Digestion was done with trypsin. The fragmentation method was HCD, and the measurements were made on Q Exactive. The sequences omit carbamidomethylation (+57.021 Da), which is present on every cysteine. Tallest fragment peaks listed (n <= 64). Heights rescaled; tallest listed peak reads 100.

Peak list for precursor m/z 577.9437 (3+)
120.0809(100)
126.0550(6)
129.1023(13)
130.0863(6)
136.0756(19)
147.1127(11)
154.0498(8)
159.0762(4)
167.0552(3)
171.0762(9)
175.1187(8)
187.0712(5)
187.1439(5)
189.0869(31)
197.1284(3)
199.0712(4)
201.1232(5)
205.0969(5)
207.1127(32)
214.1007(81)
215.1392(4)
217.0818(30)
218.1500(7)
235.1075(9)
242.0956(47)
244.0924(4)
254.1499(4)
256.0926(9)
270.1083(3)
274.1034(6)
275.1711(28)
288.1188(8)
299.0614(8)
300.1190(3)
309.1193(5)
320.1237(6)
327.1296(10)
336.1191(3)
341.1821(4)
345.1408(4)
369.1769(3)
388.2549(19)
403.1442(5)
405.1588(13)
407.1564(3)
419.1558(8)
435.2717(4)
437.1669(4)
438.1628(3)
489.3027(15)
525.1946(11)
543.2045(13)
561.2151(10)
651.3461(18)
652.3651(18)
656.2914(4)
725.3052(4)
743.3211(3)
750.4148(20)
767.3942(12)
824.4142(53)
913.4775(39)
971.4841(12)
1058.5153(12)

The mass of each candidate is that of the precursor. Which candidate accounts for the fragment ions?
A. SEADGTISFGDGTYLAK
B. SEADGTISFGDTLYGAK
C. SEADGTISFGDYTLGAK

C - SEADGTISFGDYTLGAK. The b and y ions that match come to 11 for A, 12 for B and 14 for C.

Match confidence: 99%
Peaks accounted for: 120.0809 [Imm-F], 824.4142 [y8], 207.1127 [internal SF-CO], 189.0869 [a2], 217.0818 [b2], 275.1711 [y3], 136.0756 [Imm-Y], 388.2549 [y4], 652.3651 [y6], 489.3027 [y5], 543.2045 [b6-H2O], 129.1023 [y1-H2O], 1058.5153 [y10], 767.3942 [y7], 971.4841 [y9], 147.1127 [y1], 561.2151 [b6], 256.0926 [internal DGT-H2O], 235.1075 [internal SF], 288.1188 [b3], 218.1500 [y2], 130.0863 [y1-NH3], 274.1034 [internal DGT], 320.1237 [internal FGD], 187.0712 [internal AD], 201.1232 [y2-NH3], 403.1442 [b4], 205.0969 [internal FG], 187.1439 [internal TI-CO], 215.1392 [internal TI], 437.1669 [internal GDYT], 345.1408 [internal ADGT], 656.2914 [b7-H2O], 159.0762 [internal GT], 199.0712 [b2-H2O], 244.0924 [internal ADG], 407.1564 [internal SFGD], 743.3211 [b8-H2O], 197.1284 [internal TI-H2O], 270.1083 [b3-H2O], 336.1191 [internal GDY]